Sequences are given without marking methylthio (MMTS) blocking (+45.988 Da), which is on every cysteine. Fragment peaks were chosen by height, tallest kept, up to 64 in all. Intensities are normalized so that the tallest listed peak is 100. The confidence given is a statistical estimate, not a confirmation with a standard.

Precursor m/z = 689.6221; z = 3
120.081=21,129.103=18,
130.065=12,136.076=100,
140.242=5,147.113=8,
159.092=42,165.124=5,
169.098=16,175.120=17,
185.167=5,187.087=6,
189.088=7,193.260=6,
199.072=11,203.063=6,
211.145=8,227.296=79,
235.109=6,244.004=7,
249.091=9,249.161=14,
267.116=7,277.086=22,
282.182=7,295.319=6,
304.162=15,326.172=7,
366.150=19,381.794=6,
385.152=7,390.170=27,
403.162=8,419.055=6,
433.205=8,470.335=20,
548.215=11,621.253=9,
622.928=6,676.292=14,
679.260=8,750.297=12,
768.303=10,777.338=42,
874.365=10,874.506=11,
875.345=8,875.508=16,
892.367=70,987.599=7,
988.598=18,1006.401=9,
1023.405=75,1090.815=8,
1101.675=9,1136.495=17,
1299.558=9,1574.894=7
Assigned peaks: imm. Y at 136.08; imm. W at 159.09; y1 at 175.12; a2 at 189.09; b2-H2O at 199.07; int(AY) at 235.11; y2 at 304.16; int(YMA) at 366.15; b3-H2O at 385.15; b3 at 403.16; y3 at 433.21; b4-H2O at 548.22; y5 at 676.29; b5-H2O at 679.26; b6-H2O at 750.30; b6 at 768.30; y6 at 777.34; y7-NH3 at 875.35; y7 at 892.37; y8 at 1023.41; y9 at 1136.50; y10 at 1299.56
Proposed peptide: ESWYMAYIMDTNEEER
ID confidence: 99%
Mods: none
Mass error: +2.3 ppm
Share of listed intensity explained: 54%
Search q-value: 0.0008
Measured neutral mass: 2065.844 Da
Order taken from the database: E1-W3, Y4-A6, N12-E13

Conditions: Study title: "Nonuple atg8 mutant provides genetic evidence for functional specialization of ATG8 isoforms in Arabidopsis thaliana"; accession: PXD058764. The sample was prepared from Arabidopsis thaliana. Recorded for this sample: strain: Col-0; material: seedlings, 7-day-old; extract: streptavidin pull-down of biotinylated proteins, on-bead trypsin digest. Cleaved with trypsin. Spectra were acquired by HCD fragmentation; the instrument was Orbitrap Exploris 480.